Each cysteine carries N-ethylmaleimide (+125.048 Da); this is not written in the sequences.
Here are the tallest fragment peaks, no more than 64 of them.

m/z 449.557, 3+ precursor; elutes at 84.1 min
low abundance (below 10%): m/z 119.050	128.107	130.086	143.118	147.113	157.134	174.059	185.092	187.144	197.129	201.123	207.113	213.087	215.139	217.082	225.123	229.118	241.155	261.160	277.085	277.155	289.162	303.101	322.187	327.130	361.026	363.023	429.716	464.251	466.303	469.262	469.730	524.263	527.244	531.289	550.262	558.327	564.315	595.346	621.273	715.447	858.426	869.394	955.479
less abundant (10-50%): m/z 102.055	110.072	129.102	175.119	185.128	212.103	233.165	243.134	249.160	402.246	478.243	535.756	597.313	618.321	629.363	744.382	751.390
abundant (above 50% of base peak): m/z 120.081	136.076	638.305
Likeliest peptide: YLDPNFFQHR[Label:13C(6)15N(4)]
Conf.: very strong, 99%
Competing matches: nothing close
Mods: a heavy SILAC label on R10 | Chemical formula: C57[13C]6H85N13[15N]4O16 | Cleavages seen: 7 of 9 | From protein: Transmembrane 9 superfamily member (TM9SF3, Q9VRN1) | Location: 214-223 | Order not shown by the fragments: Y1-L2, F7-Q8
Interpreted peaks:
110.07: immonium H
120.08: immonium F
136.08: immonium Y
185.09: int. DP-CO
185.13: y1
201.12: int. LD-CO
212.10: int. PN
213.09: int. DP
229.12: int. LD
249.16: a2
277.16: b2
322.19: y2
327.13: int. DPN
429.72: y6^2
469.73: y7-NH3^2
478.24: y7^2
527.24: y8-NH3^2
535.76: y8^2
597.31: y4
744.38: y5
858.43: y6
955.48: y7

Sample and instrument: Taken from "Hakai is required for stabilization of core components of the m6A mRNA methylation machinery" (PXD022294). The sample was prepared from Drosophila melanogaster. Conditions of this sample: strain: S2R+; material: cells; silac mix: Hakai knockdown (heavy) vs lacZ control knockdown (light), forward. Digested with trypsin. The instrument in this experiment was Q Exactive Plus; ions were fragmented by HCD.